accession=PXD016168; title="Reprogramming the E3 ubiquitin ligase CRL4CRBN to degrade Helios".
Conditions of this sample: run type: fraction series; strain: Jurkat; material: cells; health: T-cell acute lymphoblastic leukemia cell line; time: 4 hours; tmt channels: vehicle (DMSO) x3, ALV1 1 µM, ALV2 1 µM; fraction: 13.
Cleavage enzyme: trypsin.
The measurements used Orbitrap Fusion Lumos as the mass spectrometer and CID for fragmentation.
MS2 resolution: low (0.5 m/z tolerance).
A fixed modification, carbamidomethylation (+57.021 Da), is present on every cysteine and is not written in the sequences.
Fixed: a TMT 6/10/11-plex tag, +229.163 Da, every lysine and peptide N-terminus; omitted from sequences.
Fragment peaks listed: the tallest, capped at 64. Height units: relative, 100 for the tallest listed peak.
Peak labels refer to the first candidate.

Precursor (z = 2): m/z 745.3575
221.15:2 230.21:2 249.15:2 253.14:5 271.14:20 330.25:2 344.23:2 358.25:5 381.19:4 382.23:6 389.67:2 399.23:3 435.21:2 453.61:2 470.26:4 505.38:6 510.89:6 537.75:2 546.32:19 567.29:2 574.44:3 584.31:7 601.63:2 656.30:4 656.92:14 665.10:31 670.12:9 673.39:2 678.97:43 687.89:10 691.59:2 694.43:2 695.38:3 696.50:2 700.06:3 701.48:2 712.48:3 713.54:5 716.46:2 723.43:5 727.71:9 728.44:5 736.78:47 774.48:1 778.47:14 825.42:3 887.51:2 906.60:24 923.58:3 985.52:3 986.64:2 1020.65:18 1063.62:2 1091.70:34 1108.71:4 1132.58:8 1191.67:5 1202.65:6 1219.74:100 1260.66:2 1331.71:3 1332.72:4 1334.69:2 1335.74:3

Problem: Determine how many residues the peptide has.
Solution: Residues: 10.

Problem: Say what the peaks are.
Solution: 271.14 y2, 399.23 y3, 470.26 y4, 584.31 y5, 712.48 y6, 825.42 y7, 985.52 y8, 1132.58 y9, 358.25 b1, 505.38 b2, 778.47 b4, 906.60 b5, 1020.65 b6, 1091.70 b7, 1219.74 b8, 678.97 b9^2, 253.14 y2-H2O, 381.19 y3-H2O, 382.23 y3-NH3, 567.29 y5-NH3, 695.38 y6-NH3, 1202.65 b8-NH3, 670.12 b9-H2O^2, 1191.67 a8, 736.78 precursor-H2O^2, 986.64 y8 iso1

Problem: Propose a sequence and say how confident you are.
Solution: QFCLQNAQHD
Estimated confidence: almost certain, 99%
Close rivals: n/a

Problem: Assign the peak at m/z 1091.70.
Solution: m/z 1091.70: b7, the first 7 residues (QFCLQNA), charge 1+.

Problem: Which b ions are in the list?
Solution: b1, b2, b4, b5, b6, b7, b8 and b9.